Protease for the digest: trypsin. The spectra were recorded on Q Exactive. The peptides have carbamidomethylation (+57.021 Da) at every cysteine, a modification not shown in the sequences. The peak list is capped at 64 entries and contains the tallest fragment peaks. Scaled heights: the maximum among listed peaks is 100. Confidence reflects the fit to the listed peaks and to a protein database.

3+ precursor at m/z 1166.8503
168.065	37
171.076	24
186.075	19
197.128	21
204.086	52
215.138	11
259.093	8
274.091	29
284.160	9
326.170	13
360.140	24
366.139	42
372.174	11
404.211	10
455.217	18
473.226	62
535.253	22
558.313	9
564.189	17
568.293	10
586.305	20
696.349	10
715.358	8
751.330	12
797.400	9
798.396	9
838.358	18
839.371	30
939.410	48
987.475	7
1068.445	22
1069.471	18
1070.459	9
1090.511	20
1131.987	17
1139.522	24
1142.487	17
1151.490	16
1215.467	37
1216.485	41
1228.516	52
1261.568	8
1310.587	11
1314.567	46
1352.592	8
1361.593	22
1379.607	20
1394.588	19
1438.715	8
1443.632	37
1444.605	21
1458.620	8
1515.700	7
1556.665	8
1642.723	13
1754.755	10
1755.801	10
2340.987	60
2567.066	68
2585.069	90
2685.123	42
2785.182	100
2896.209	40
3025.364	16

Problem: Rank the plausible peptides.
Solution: LTEELQTVEN[Deamidated]GYHDNPTLEVM[Oxidation]ETSSEMQEK, probability 98%

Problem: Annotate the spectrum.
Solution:
mz,ion
197.128,b2-H2O
215.138,b2
259.093,EE internal
326.170,b3-H2O
360.140,TEE internal
372.174,EEL internal
404.211,y3
455.217,b4-H2O
473.226,b4
535.253,y4
558.313,a5
568.293,b5-H2O
586.305,b5
696.349,b6-H2O
751.330,y6
797.400,b7-H2O
798.396,b7-NH3
838.358,y7
939.410,y8
1068.445,y9
1142.487,y19++
1151.490,y10-CH4SO
1215.467,y10
1228.516,y21++
1314.567,y11
1361.593,b12-NH3
1515.700,b13
1556.665,y13
1642.723,y28++
1754.755,y15
2340.987,y20
2567.066,y22-H2O
2585.069,y22
2785.182,y24
2896.209,y25-NH3

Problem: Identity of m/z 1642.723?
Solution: At m/z 1642.723 the ion is y28++, which denotes the last 28 residues (EELQTVENGYHDNPTLEVMETSSEMQEK), charge 2+.

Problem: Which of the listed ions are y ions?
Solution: y3, y4, y6, y7, y8, y9, y10, y11, y13, y15, y19, y20, y21, y22, y24 and y28.